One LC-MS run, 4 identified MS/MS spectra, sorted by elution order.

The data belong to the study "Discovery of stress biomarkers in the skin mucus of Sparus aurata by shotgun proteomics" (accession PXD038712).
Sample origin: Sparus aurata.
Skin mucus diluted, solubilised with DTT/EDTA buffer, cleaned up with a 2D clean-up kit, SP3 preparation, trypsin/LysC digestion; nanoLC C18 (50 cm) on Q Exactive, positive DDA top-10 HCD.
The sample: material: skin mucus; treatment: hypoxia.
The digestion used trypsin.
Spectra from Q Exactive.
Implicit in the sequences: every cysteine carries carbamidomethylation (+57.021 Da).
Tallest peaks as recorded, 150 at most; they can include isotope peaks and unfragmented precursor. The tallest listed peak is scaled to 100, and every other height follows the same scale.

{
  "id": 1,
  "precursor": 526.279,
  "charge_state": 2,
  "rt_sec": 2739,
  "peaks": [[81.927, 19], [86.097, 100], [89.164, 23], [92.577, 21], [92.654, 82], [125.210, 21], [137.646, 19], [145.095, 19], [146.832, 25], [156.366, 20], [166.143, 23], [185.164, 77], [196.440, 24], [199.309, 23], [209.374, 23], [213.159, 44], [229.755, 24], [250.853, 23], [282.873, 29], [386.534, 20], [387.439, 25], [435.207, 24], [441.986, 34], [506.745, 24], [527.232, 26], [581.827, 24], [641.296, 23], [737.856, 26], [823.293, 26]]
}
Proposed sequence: VLTPAMYEK
Reliability: fairly confident, 90%
Formula: C48H78N10O14S
Intensity explained: 27%
Marked peaks: imm(L/I) = 86.097, a2 = 185.164, b2 = 213.159, y5 = 641.296

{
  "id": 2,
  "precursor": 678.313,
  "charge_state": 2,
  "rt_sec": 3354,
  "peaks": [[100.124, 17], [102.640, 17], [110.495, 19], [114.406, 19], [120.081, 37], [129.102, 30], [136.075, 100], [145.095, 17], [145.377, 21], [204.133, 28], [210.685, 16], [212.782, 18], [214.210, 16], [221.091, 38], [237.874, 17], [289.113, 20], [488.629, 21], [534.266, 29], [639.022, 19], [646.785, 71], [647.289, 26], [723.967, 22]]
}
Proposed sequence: YGGSETNLGSWGK
Reliability: fairly confident, 90%
Formula: C59H86N16O21
Intensity explained: 36%
Marked peaks: y1-H2O = 129.102, imm(Y) = 136.075, y2 = 204.133, b2 = 221.091, y5 = 534.266

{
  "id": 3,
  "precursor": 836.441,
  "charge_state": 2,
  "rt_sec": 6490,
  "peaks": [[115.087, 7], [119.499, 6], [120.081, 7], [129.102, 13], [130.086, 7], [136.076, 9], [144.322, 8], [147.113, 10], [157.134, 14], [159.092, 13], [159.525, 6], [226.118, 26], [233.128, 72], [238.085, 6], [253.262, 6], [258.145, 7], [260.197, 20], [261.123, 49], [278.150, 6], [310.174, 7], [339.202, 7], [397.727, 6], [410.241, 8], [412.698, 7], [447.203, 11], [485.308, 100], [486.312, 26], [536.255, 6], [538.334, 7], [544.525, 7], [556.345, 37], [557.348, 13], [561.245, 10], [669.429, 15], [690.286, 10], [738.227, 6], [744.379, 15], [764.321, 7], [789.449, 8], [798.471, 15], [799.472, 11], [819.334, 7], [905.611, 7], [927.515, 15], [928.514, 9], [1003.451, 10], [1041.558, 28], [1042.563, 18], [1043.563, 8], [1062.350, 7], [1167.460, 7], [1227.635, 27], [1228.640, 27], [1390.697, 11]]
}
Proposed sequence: ALPYWNEEIAPQIK
Reliability: confident, 99%
Formula: C79H118N18O22
Intensity explained: 83%
Marked peaks: y1-H2O = 129.102, y1-NH3 = 130.086, imm(Y) = 136.076, y1 = 147.113, a2 = 157.134, imm(W) = 159.092, int(PQ) = 226.118, int(PY-CO) = 233.128, y2 = 260.197, int(PY) = 261.123, int(PQI) = 339.202, int(IAPQ) = 410.241, int(PYW) = 447.203, y4 = 485.308, y4 isotope = 486.312, y5 = 556.345, y5 isotope = 557.348, int(PYWN) = 561.245, y6 = 669.429, int(PYWNE) = 690.286, y12 2+ = 744.379, y7 = 798.471, y7 isotope = 799.472, int(PYWNEE) = 819.334, y8 = 927.515, y8 isotope = 928.514, b8 = 1003.451, y9 = 1041.558, y9 isotope = 1042.563, y9 2nd isotope = 1043.563, y10 = 1227.635, y10 isotope = 1228.640, y11 = 1390.697

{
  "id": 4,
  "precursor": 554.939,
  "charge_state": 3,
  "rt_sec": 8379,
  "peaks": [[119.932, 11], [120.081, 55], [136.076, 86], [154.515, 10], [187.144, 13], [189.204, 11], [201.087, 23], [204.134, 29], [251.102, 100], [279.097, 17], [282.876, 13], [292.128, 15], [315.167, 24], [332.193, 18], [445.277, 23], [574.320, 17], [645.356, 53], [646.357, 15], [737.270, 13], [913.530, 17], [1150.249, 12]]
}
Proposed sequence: DYSGFYATIAELQGK
Reliability: fairly confident, 90%
Formula: C76H111N17O25
Intensity explained: 83%
Marked peaks: imm(F) = 120.081, imm(Y) = 136.076, int(AE) = 201.087, y2 = 204.134, a2 = 251.102, b2 = 279.097, int(SGF) = 292.128, y3-NH3 = 315.167, y3 = 332.193, y4 = 445.277, y5 = 574.320, y6 = 645.356, y6 isotope = 646.357